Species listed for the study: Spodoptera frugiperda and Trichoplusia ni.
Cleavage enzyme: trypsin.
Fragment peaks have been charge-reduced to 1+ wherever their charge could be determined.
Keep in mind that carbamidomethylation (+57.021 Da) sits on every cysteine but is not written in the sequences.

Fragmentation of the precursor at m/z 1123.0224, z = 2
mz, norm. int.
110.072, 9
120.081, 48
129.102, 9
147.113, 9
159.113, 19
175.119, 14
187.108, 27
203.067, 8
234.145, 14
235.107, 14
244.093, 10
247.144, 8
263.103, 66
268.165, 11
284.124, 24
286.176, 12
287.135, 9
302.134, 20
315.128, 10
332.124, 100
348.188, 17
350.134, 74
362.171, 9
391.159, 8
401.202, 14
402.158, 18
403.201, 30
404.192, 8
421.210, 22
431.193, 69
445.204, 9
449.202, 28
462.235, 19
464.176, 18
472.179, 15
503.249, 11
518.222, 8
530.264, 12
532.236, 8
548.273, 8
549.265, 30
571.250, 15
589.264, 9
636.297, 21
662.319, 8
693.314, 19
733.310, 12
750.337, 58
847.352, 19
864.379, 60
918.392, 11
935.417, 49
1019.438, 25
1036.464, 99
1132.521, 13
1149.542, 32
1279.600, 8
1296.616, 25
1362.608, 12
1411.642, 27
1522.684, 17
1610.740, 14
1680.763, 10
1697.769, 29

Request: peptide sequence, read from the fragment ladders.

The neutral mass of the precursor (m/z 1123.0224, 2+) is 2244.030 Da.

y ions in order from the C-terminus, measured from water plus a proton (19.018):
y1 147.113: +128.095 = K
y2 234.145: +87.032 = S
y3 348.188: +114.043 = N
y4 462.235: +114.047 = N
y5 549.265: +87.030 = S
y6 636.297: +87.032 = S
y7 693.314: +57.017 = G
y8 750.337: +57.023 = G
y9 864.379: +114.042 = N
y10 935.417: +71.038 = A
y11 1036.464: +101.047 = T
y12 1149.542: +113.078 = L/I
y13 1296.616: +147.074 = F
y14 1411.642: +115.026 = D
y16 1610.740: +199.098 = perhaps A + Q (order unknown)
y17 1697.769: +87.029 = S
Delta mass, final y ion to intact peptide (MH+): 547.27 = a stretch of undetermined residues

b series | from N-terminus | start H+ (1.007):
b2 263.103: +262.096 = perhaps D + F, or M + M (order unknown)
b3 350.134: +87.031 = S
b4 449.202: +99.068 = V
b5 548.273: +99.071 = V

The steps fix (262.096 Da)SVVS(199.098 Da)DFLTANGGSSNNSK, where a mass stands for residues that they leave open. Each L may be isoleucine.

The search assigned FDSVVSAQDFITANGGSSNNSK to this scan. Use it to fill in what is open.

The gap of 262.096 is FD, calculated 262.095.
The gap of 199.098 is AQ, calculated 199.096.
Whole peptide: calculated 2244.029 Da, measured 2244.030.

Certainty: 99%
Assignments: immonium F = 120.081, y1-H2O = 129.102, y1 = 147.113, internal SV-CO = 159.113, internal SV = 187.108, internal DS = 203.067, y2 = 234.145, a2 = 235.107, internal QD = 244.093, b2 = 263.103, internal SVV-H2O = 268.165, internal DSV-H2O = 284.124, internal SVV = 286.176, internal SAQ = 287.135, internal DSV = 302.134, internal AQD = 315.128, b3-H2O = 332.124, y3 = 348.188, b3 = 350.134, internal QDF = 391.159, internal DSVV = 401.202, a4 = 421.210, b4-H2O = 431.193, y4-NH3 = 445.204, b4 = 449.202, y4 = 462.235, b5-H2O = 530.264, y5-NH3 = 532.236, b5 = 548.273, y5 = 549.265, y6 = 636.297, y7 = 693.314, y8-NH3 = 733.310, y8 = 750.337, y9-NH3 = 847.352, y9 = 864.379, y10-NH3 = 918.392, y10 = 935.417, y11-NH3 = 1019.438, y11 = 1036.464, y12-NH3 = 1132.521, y12 = 1149.542, y13-NH3 = 1279.600, y13 = 1296.616, y14 = 1411.642, y15-NH3 = 1522.684, y16 = 1610.740, y17 = 1697.769